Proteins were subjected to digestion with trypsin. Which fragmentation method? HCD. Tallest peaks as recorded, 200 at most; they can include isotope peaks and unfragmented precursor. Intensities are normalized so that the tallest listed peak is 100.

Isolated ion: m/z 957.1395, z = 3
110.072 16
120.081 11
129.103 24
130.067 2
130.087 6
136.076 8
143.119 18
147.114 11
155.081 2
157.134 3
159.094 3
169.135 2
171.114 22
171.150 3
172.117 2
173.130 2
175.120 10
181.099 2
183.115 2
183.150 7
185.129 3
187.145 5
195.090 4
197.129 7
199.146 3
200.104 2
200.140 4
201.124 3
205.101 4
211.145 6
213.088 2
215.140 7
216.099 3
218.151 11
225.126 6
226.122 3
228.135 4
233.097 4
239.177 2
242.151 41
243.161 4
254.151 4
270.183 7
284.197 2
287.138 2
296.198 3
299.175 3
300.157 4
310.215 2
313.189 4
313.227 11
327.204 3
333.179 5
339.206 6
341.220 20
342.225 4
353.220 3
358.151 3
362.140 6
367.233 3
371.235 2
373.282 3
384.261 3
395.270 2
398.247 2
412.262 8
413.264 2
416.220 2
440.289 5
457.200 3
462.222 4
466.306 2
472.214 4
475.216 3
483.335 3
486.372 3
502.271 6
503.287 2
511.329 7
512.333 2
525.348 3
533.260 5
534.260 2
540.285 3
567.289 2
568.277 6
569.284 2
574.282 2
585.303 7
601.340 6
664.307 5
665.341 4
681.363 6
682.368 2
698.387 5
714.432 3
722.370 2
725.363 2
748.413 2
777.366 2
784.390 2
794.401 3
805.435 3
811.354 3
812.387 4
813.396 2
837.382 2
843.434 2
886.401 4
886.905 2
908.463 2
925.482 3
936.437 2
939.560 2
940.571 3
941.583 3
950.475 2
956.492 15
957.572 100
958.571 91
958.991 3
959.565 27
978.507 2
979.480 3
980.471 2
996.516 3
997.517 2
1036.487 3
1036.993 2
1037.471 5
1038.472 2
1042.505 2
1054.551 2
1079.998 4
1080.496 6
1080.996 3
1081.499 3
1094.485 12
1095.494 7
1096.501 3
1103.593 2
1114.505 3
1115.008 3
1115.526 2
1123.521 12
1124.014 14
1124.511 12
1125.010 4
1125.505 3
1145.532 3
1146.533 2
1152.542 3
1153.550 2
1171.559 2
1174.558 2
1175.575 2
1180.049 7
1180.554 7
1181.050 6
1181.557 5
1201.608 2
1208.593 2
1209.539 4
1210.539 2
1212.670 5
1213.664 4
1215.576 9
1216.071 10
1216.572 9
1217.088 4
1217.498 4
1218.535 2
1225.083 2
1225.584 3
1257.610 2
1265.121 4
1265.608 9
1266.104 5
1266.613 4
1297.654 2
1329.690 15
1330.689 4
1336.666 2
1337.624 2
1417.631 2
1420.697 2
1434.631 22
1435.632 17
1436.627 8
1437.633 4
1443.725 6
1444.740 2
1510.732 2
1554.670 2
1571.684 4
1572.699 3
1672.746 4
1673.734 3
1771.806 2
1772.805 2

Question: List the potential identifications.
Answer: GLAVVAISSNSVVTHPQDGPEFMAEDAK - 99%

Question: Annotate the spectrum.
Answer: 110.072 = immonium H, 120.081 = immonium F, 129.103 = y1-H2O, 130.087 = y1-NH3, 143.119 = a2, 147.114 = y1, 155.081 = int(GP), 157.134 = int(LA-CO), 171.114 = b2, 171.150 = int(VV-CO), 172.117 = b2 isotope, 185.129 = int(LA), 199.146 = int(VV), 200.140 = y2-H2O, 201.124 = y2-NH3, 218.151 = y2, 226.122 = int(PQ), 242.151 = b3, 270.183 = int(AVV), 284.197 = int(LAV), 313.227 = a4, 333.179 = y3, 341.220 = b4, 342.225 = b4 isotope, 440.289 = b5, 462.222 = y4, 483.335 = a6, 511.329 = b6, 512.333 = b6 isotope, 533.260 = y5, 534.260 = y5 isotope, 664.307 = y6, 886.401 = y16++, 886.905 = y16++ isotope, 908.463 = b19-NH3++, 1036.487 = y19++, 1036.993 = y19++ isotope, 1037.471 = y9, 1038.472 = y9 isotope, 1079.998 = y20++, 1080.496 = y20++ isotope, 1080.996 = y20++ 2nd isotope, 1081.499 = y20++ 3rd isotope, 1094.485 = y10, 1095.494 = y10 isotope, 1096.501 = y10 2nd isotope, 1114.505 = y21-H2O++, 1115.008 = y21-H2O++ isotope, 1123.521 = y21++, 1124.014 = y21++ isotope, 1124.511 = y21++ 2nd isotope, 1125.010 = y21++ 3rd isotope, 1171.559 = y22-NH3++, 1180.049 = y22++, 1180.554 = y22++ isotope, 1181.050 = y22++ 2nd isotope, 1181.557 = y22++ 3rd isotope, 1215.576 = y23++, 1216.071 = y23++ isotope, 1216.572 = y23++ 2nd isotope, 1265.121 = y24++, 1434.631 = y13, 1435.632 = y13 isotope, 1436.627 = y13 2nd isotope, 1437.633 = y13 3rd isotope, 1554.670 = y14-NH3, 1571.684 = y14, 1572.699 = y14 isotope, 1672.746 = y15, 1771.806 = y16, 1772.805 = y16 isotope

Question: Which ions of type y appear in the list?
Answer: y1, y2, y3, y4, y5, y6, y9, y10, y13, y14, y15, y16, y19, y20, y21, y22, y23 and y24.

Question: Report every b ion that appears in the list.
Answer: b2, b3, b4, b5 and b6.

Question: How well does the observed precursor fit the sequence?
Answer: Taking 957.1394 as the calculated m/z, the error equals +0.1 ppm.

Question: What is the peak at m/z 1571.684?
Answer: The ion observed at m/z 1571.684 is y14. It represents the last 14 residues (HPQDGPEFMAEDAK), charge 1+.